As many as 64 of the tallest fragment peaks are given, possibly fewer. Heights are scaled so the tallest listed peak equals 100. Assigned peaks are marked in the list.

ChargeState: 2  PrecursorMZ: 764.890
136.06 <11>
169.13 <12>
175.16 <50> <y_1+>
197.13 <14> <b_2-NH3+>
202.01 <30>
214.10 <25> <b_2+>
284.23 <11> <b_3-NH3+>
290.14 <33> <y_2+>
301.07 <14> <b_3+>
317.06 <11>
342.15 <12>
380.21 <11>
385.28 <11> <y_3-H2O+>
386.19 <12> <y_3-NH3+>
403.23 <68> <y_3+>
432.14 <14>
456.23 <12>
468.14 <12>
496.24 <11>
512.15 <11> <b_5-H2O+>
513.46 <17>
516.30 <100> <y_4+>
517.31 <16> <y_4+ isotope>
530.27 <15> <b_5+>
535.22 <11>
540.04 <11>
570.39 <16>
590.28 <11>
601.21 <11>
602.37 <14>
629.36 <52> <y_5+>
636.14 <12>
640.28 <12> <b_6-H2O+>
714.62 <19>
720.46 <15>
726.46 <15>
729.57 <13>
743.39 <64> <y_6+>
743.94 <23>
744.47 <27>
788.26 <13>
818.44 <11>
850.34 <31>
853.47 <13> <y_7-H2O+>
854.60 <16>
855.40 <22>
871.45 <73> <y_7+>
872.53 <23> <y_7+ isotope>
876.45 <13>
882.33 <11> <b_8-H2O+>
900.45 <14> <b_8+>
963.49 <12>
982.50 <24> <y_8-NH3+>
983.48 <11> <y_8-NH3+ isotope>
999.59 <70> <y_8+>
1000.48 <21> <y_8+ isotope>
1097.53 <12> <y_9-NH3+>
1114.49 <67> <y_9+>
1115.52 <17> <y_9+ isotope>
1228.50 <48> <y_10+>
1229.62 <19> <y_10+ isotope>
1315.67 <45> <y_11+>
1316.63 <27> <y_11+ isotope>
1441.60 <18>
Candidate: VNSNDQQNILLDR 0.99
Mods: none
Monoisotopic mass: 1527.7641 Da
Bonds covered: 11 of 12
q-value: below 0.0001
Source protein: Uncharacterized protein (Tery_3975, Q10XM4)
Position in protein: 34-46
Neutral mass: 1527.765 Da
Residues the ladder does not order: V1-N2

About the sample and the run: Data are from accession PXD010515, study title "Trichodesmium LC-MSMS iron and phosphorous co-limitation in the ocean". The sample under study is from Trichodesmium erythraeum IMS101. Recorded for this sample: strain: IMS101. Protease: trypsin. The data come from Orbitrap Fusion. Low-resolution MS/MS; allow 0.5 m/z on fragment masses.